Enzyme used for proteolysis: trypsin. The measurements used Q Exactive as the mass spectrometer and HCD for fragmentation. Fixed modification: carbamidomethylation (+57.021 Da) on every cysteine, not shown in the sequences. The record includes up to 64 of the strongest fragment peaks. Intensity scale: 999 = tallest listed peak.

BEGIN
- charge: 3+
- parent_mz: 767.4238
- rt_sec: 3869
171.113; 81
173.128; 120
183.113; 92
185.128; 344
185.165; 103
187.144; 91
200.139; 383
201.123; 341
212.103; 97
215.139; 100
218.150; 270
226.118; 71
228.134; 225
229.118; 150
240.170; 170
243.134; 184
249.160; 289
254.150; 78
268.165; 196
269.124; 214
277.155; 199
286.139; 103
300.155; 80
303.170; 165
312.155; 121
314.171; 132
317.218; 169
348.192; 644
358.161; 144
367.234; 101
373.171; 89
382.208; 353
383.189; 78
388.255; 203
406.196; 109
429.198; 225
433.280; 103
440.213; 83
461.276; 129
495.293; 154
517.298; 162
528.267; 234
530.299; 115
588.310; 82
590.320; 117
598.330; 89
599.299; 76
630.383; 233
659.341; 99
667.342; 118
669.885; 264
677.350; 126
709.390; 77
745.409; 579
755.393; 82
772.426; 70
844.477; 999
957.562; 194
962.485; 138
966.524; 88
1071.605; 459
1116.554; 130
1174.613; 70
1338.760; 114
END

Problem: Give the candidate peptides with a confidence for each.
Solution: {"ALYIESLGN[Deamidated]PGINIVDIEAVAK": "90%", "ALYIESLGNPGINIVDIEAVAK picked at isotope +1": "10%"}

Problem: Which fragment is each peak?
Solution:
m/z 218.150: y2
m/z 317.218: y3
m/z 388.255: y4
m/z 517.298: y5
m/z 630.383: y6
m/z 745.409: y7
m/z 844.477: y8
m/z 957.562: y9
m/z 1071.605: y10
m/z 1338.760: y13
m/z 669.885: y13 2+
m/z 185.128: b2
m/z 348.192: b3
m/z 461.276: b4
m/z 590.320: b5
m/z 677.350: b6
m/z 962.485: b9
m/z 1116.554: b11
m/z 200.139: y2-H2O
m/z 201.123: y2-NH3
m/z 659.341: b6-H2O
m/z 772.426: b7-H2O
m/z 433.280: a4
m/z 171.113: internal-LG
m/z 215.139: internal-IE-CO
m/z 228.134: internal-IN
m/z 229.118: internal-DI
m/z 243.134: internal-IE
m/z 249.160: internal-LY-CO
m/z 268.165: internal-PGI
m/z 277.155: internal-LY
m/z 286.139: internal-LGN[Deamidated]
m/z 300.155: internal-EAV
m/z 314.171: internal-IEA
m/z 358.161: internal-DIE
m/z 373.171: internal-SLGN[Deamidated]
m/z 382.208: internal-PGIN
m/z 406.196: internal-YIE
m/z 429.198: internal-DIEA
m/z 495.293: internal-PGINI